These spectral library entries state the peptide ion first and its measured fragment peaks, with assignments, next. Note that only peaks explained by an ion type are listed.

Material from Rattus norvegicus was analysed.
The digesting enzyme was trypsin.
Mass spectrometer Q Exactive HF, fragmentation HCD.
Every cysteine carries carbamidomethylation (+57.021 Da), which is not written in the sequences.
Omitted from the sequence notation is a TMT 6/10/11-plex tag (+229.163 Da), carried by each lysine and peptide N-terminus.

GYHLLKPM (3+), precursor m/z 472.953
#1 104.05	4% [M immonium]
#2 110.07	50% [H immonium]
#3 230.17	100% [cleaved tag]
#4 247.11	64% [y2+]
#5 287.19	6% [b1+]
#6 294.16	71% [b3++]
#7 350.70	27% [b4++]
#8 407.25	5% [b5++]
#9 422.26	10% [a2+]
#10 450.26	46% [b2+]
#11 455.32	21% [internal KP]
#12 471.35	17% [internal LK]
#13 559.32	13% [a3+]
#14 584.43	11% [internal LLK]
#15 585.87	33% [b6++]
#16 587.31	78% [b3+]
#17 604.37	19% [y3+]
#18 700.40	11% [b4+]
#19 717.45	18% [y4+]
#20 813.48	5% [b5+]
Confidence: 0.99

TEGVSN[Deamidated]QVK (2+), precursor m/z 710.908
#1 230.17	100% [cleaved tag]
#2 303.22	9% [a1+]
#3 331.22	23% [b1+]
#4 376.28	62% [y1+]
#5 432.26	9% [a2+]
#6 460.26	30% [b2+]
#7 475.35	13% [y2+]
#8 517.28	16% [b3+]
#9 588.36	9% [a4+]
#10 603.40	63% [y3+]
#11 616.35	23% [b4+]
#12 701.90	36% [parent-H2O++]
#13 805.46	26% [y5+]
#14 818.41	71% [b6+]
#15 946.47	20% [b7+]
#16 961.55	30% [y7+]
#17 1045.54	23% [b8+]
#18 1090.60	12% [y8+]
Confidence: 0.99

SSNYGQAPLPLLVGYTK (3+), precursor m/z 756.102
#1 136.08	18% [Y immonium]
#2 230.17	45% [cleaved tag]
#3 324.23	24% [internal LPL]
#4 376.28	55% [y1+]
#5 477.33	39% [y2+]
#6 640.39	43% [y3+]
#7 681.34	15% [b4+]
#8 697.41	100% [y4+]
#9 738.36	10% [b5+]
#10 796.48	47% [y5+]
#11 866.42	43% [b6+]
#12 909.56	13% [y6+]
#13 937.46	80% [b7+]
#14 1119.70	21% [y8+]
#15 1147.60	57% [b9+]
Confidence: 0.99

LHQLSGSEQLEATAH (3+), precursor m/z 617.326
#1 101.07	30% [Q immonium]
#2 102.06	14% [E immonium]
#3 110.07	47% [H immonium]
#4 156.08	34% [y1+]
#5 227.11	11% [y2+]
#6 230.17	100% [cleaved tag]
#7 304.69	55% [b3++]
#8 315.26	23% [a1+]
#9 343.25	84% [b1+]
#10 399.20	14% [y4+]
#11 480.32	30% [b2+]
#12 528.24	10% [y5+]
#13 590.37	40% [b3-H2O+]
#14 608.37	16% [b3+]
#15 1129.51	11% [y11+]
Confidence: 0.99